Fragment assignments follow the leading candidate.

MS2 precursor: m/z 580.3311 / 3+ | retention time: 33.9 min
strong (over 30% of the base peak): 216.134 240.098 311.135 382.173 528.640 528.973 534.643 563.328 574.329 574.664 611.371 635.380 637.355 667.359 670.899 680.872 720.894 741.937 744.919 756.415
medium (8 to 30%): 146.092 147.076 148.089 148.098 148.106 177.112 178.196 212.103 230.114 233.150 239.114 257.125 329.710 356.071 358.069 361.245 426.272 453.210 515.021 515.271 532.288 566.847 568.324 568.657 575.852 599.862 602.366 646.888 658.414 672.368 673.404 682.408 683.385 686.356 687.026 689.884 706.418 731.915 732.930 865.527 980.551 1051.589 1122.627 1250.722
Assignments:
  233.150 y2 +LT
  361.245 y3 +K
  658.414 y6 +PLS
  329.710 y6^2+
  599.862 y11^2+
  635.380 y12^2+ +A
  670.899 y13^2+ +A
  706.418 y14^2+ +A
  741.937 y15^2+ +A
  257.125 b2 +QQ
  732.930 y15-H2O^2+
  239.114 b2-H2O
  240.098 b2-NH3
  311.135 b3-NH3
  382.173 b4-NH3
  453.210 b5-NH3
  532.288 b11-H2O^2+
  637.355 b13-H2O^2+
  680.872 b14-H2O^2+
  744.919 b15-H2O^2+
  574.329 prec-H2O^3+
  216.134 internal-SK
  426.272 internal-PLSK
  574.664 prec-H2O^3+ iso1
Top candidate: QQAAAATPRSVPLSKLT
Estimated confidence: 0.99
Chemical formula: C75H131N23O24 | Calculated mass: 1737.9737 Da | Precursor mass error: -1.3 ppm | Explained intensity: 51% | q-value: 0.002 | Organism: Physcomitrium patens

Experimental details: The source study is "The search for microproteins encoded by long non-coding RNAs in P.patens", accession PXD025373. Origin (species): Physcomitrium patens. Experimental condition: material: gametophore; extract: endogenous peptides. No protease step here; the peptides were measured undigested. Mass spectrometer: Q Exactive HF. Fragmentation method: HCD.